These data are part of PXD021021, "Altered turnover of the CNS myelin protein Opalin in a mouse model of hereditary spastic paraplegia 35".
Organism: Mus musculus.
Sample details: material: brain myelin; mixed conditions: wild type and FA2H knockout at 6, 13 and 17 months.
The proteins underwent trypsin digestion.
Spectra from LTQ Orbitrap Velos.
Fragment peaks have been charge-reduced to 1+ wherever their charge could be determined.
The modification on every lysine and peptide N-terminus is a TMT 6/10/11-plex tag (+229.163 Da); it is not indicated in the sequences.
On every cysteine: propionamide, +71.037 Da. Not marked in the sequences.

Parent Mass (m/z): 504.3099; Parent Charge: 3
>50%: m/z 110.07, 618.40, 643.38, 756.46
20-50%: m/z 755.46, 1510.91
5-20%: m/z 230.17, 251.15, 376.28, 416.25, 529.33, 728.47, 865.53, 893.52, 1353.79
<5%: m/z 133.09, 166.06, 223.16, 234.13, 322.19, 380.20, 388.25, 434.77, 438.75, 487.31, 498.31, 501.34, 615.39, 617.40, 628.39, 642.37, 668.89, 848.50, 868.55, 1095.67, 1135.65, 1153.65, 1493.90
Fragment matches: {"376.28": "y1", "618.40": "y3", "755.46": "y4", "868.55": "y5", "434.77": "y5++", "1095.67": "y7", "416.25": "b1", "529.33": "b2", "643.38": "b3", "756.46": "b4", "893.52": "b5", "1135.65": "b7", "487.31": "y2-H2O", "438.75": "b5-NH3++", "388.25": "a1", "501.34": "a2", "615.39": "a3", "728.47": "a4", "865.53": "a5", "498.31": "p-H2O+++", "1510.91": "p", "110.07": "immonium H", "230.17": "intact tag"}
Shortlist:
1) WINLHLEK (0.99)
Formula: C66[13C]8H117N15[15N]2O16
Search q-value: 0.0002
Organism: Mus musculus
Order taken from the database: L6-E7